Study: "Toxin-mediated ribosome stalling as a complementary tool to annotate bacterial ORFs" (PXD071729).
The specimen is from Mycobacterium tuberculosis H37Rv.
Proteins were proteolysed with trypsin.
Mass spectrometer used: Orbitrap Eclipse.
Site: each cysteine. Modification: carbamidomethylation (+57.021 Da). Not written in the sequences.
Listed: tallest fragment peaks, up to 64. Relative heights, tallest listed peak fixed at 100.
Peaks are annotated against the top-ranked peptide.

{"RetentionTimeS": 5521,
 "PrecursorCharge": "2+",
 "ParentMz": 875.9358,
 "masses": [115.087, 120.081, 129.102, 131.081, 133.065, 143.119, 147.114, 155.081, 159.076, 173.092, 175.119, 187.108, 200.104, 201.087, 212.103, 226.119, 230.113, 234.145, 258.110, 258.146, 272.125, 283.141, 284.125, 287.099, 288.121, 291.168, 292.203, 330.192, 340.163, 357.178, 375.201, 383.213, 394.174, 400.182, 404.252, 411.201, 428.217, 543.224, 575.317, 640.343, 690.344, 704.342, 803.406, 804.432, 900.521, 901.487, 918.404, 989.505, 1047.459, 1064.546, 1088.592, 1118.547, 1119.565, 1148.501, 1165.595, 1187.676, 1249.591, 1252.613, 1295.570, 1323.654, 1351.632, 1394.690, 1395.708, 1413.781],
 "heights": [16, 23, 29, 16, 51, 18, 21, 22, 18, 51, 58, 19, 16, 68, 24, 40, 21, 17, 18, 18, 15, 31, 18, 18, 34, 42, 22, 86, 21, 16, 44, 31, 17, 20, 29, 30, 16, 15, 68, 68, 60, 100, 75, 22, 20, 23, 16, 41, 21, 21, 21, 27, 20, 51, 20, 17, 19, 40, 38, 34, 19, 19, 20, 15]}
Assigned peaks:
- y1 +R, 175.119
- y3 +AE, 375.201
- y8, 901.487
- y9 +Y, 1064.546
- y10 +T, 1165.595
- y11 +S, 1252.613
- y12 +A, 1323.654
- y13 +A, 1394.690
- b4, 357.178
- b5 +A, 428.217
- a3, 258.146
Peptide matches:
- N[+0.9840]GLAAASTYQAVIDAER - fairly high
Modifications: deamidation on N1
Precursor error: +2.1 ppm
Bond coverage: 8 of 16
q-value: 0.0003
Taxon: Mycobacterium tuberculosis
Observed mass: 1749.857 Da
Residues the ladder does not order: N1-A4, Q10-D14, A15-E16